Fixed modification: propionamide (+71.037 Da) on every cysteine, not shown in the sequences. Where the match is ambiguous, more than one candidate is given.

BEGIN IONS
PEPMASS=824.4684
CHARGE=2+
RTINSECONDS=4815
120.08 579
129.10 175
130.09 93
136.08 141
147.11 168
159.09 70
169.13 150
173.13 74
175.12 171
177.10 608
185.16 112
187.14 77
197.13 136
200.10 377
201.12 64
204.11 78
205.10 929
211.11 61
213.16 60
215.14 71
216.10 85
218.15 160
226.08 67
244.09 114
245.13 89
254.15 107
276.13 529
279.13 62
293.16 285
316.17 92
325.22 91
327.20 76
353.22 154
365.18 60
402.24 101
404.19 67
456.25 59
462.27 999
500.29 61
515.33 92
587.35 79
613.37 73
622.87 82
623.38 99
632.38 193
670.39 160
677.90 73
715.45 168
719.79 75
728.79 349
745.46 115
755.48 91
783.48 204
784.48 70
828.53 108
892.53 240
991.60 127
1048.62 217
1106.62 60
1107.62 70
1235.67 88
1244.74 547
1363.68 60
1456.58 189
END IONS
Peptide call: GFAQPVGVFLGIPFAK (99%)
Calculated monoisotopic mass: 1646.9184 Da
Precursor error: +2.3 ppm
Backbone bonds with an ion: 11 of 15
From protein: Carboxylic ester hydrolase (BREH1, F6RL89)
Taxon: Bos taurus
Interpreted peaks: y(1)+ (147.11), y(2)+ (218.15), y(4)+ (462.27), y(6)+ (632.38), y(7)+ (745.46), y(8)+ (892.53), y(9)+ (991.60), y(10)+ (1048.62), y(12)+ (1244.74), y(12)++ (622.87), b(2)+ (205.10), b(3)+ (276.13), b(4)+ (404.19), y(1)-H2O+ (129.10), y(1)-NH3+ (130.09), y(2)-NH3+ (201.12), a(2)+ (177.10), internal PV-CO (169.13), internal PV (197.13), internal AQ (200.10), internal PF (245.13), internal PVG (254.15), internal PFA (316.17), internal PVGV (353.22), internal PVGVF (500.29), internal PVGVFL (613.37), Imm-F (120.08)

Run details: The biological source of the sample is Bos taurus. The study asks why Holstein dairy cows with high milk urea concentrations have lower renal clearance of urea, uric acid and creatinine. It compares renal clearance and the kidney cortex and medulla proteome of 9 high-milk-urea cows with 9 low-milk-urea cows kept on the same diet. Recorded for this sample: strain: German Holstein; material: kidney cortex and medulla; medium: total mixed ration, 15% crude protein. Protease for the digest: trypsin. Recorded on Q Exactive HF.